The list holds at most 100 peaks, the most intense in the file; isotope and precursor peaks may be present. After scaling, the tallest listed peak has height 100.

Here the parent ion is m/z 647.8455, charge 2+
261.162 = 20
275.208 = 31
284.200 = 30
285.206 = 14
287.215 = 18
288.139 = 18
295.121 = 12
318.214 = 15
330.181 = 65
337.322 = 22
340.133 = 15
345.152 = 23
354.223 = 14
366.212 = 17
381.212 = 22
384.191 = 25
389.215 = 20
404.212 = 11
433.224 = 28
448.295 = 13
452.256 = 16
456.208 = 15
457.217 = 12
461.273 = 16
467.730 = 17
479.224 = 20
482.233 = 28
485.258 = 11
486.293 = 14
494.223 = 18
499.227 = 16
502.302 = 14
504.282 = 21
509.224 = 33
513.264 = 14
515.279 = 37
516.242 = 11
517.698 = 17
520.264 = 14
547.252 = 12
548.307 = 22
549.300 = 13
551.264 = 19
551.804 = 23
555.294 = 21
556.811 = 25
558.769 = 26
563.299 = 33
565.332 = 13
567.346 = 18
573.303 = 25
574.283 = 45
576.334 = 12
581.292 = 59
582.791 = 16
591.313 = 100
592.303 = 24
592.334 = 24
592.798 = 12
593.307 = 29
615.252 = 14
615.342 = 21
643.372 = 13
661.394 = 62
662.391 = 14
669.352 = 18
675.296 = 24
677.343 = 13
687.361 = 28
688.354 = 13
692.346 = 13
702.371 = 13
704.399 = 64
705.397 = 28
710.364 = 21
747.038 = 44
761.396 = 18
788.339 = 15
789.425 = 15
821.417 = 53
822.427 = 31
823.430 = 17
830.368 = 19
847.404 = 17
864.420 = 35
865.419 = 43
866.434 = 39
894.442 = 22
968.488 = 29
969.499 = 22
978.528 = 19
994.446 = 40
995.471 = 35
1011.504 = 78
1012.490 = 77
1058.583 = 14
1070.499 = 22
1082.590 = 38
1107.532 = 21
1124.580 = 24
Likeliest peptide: AVIFC[Carbamidomethyl]LSADK[Carbamyl]K (80%); AVIFC[Carbamidomethyl]LSADKK[Carbamyl] (10%)
Precursor neutral mass: 1293.676 Da
What each peak is for the first candidate:
mz,ion
591.313,y5
1011.504,y8
704.399,y6
574.283,y5-NH3
864.420,y7
284.200,b3
687.361,y6-NH3
705.397,y6 isotope
573.303,y5-H2O
1124.580,y9
504.282,y4
847.404,y7-NH3
318.214,y2
520.264,internal-VIFC[Carbamidomethyl]

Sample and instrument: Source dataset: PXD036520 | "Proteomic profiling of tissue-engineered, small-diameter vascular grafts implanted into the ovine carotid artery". Sampled organism(s): Ovis aries. Digestion enzyme: trypsin. For these measurements the instrument was timsTOF Pro.